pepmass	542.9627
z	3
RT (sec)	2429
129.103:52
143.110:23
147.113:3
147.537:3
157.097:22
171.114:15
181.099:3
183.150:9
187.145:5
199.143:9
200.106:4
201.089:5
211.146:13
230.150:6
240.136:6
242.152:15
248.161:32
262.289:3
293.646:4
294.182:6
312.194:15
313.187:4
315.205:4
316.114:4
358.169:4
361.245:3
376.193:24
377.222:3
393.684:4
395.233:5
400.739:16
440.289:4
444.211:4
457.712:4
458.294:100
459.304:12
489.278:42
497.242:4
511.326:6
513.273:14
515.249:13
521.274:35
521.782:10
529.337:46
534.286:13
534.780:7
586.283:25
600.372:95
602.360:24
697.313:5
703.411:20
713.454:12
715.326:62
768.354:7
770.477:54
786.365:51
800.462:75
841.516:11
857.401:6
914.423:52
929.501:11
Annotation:
y1: 147.113
y2: 248.161
y3: 361.245
y4: 458.294
y5: 529.337
y6: 600.372
y7: 713.454
y8: 770.477
y9: 841.516
b4: 444.211
b5: 515.249
b6: 586.283
b6++: 293.646
b7: 715.326
b7++: 358.169
b8: 786.365
b8++: 393.684
b9: 857.401
b10: 914.423
b10++: 457.712
y1-H2O: 129.103
y2-H2O: 230.150
y4-H2O: 440.289
y5-H2O: 511.326
b5-H2O: 497.242
b7-H2O: 697.313
b8-H2O: 768.354
GL internal: 171.114
PL-CO internal: 183.150
AE internal: 201.089
PL internal: 211.146
AAP internal: 240.136
AGL internal: 242.152
PLT-H2O internal: 294.182
PLT internal: 312.194
AAGL internal: 313.187
AED internal: 316.114
First choice: KAEDAAEAAGLAAPLTK (0.99)
PTMs: none | Molecular formula: C70H119N19O25 | Theoretical neutral mass: 1625.8625 Da | Protein match: Bifunctional purine biosynthesis protein PurH (purH, Q57B71) | Residues: 462-478 | Order not shown by the fragments: K1-D4

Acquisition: Taxon: Brucella abortus. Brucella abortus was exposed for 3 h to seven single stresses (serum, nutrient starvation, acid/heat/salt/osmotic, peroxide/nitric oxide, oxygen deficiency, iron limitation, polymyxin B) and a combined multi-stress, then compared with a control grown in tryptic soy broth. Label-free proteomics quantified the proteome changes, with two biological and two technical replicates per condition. Recorded for this sample: strain: 104-M; material: cells. The digesting enzyme was trypsin. Note that the instrument was Q Exactive.